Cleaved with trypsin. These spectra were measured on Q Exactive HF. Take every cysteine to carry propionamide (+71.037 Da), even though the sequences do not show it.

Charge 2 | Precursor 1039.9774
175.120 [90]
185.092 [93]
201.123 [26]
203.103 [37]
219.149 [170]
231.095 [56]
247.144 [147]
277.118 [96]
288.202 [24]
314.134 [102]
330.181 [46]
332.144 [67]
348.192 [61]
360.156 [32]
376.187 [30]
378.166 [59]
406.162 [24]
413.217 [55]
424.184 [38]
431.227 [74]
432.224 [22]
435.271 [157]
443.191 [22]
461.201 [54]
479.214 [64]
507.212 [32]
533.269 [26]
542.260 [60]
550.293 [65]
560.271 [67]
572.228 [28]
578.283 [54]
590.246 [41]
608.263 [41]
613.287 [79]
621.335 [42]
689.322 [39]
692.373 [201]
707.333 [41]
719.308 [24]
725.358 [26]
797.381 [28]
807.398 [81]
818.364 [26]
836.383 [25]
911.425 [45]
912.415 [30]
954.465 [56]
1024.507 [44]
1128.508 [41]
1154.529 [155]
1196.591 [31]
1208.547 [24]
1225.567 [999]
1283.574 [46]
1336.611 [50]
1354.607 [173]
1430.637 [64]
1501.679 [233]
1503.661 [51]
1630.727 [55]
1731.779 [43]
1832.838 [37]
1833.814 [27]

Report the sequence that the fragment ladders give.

Converting the precursor at m/z 1039.9774 (2+) to neutral mass gives 2077.940 Da.

y ions, from the C-terminus, starting at water plus a proton (19.018):
y1 175.120: +156.102 = R
y2 288.202: +113.082 = L/I
y3 435.271: +147.069 = F
y4 550.293: +115.022 = D
y5 621.335: +71.042 = A
y6 692.373: +71.038 = A
y7 807.398: +115.025 = D
y8 954.465: +147.067 = F
y9 1128.508: +174.043 = C(+71.04)
y10 1225.567: +97.059 = P
y11 1354.607: +129.040 = E
y12 1501.679: +147.072 = F
y13 1630.727: +129.048 = E
y14 1731.779: +101.052 = T
y15 1832.838: +101.059 = T
Step from the final y ion to the whole peptide (MH+): 246.11 = perhaps M(+15.99) + V (order unknown)

The b ladder begins at 1.007 (a proton) and is read from the N-terminus:
b2 247.144: +246.137 = perhaps F + V (order unknown)
b3 348.192: +101.048 = T
b5 578.283: +230.091 = perhaps E + T, or M + V (order unknown)
b6 725.358: +147.075 = F

From these steps alone: {246.137}TTEFEPCFDAADFLR. Mass does not tell L from I, so L stands for either.

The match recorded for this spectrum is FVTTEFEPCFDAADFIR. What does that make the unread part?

246.137: FV, 246.137 by calculation
Whole peptide: calculated 2077.946 Da, measured 2077.940.

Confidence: 99%
Ions assigned: 175.120 = y1 | 185.092 = int. TT-18 | 201.123 = int. VT | 203.103 = int. TT | 219.149 = a2 | 231.095 = int. TE | 247.144 = b2 | 277.118 = int. EF | 288.202 = y2 | 314.134 = int. TTE-18 | 330.181 = b3-18 | 332.144 = int. TTE | 348.192 = b3 | 360.156 = int. TEF-18 | 376.187 = int. DFI | 378.166 = int. TEF | 406.162 = int. EFE | 431.227 = b4-18 | 435.271 = y3 | 479.214 = int. TTEF | 507.212 = int. TEFE | 533.269 = y4-17 | 550.293 = y4 | 560.271 = b5-18 | 578.283 = b5 | 613.287 = y10^2 | 621.335 = y5 | 692.373 = y6 | 707.333 = b6-18 | 725.358 = b6 | 807.398 = y7 | 836.383 = b7-18 | 954.465 = y8 | 1128.508 = y9 | 1208.547 = y10-17 | 1225.567 = y10 | 1336.611 = y11-18 | 1354.607 = y11 | 1501.679 = y12 | 1630.727 = y13 | 1731.779 = y14 | 1832.838 = y15
Probable second peptide in the scan: AALPSHVVTMLDNFPTNLHPM[Oxidation]SQLSAAVTALNSESTFAR [z=4] - 797.381 = y7 | 911.425 = y8 | 1024.507 = y9 | 1196.591 = y11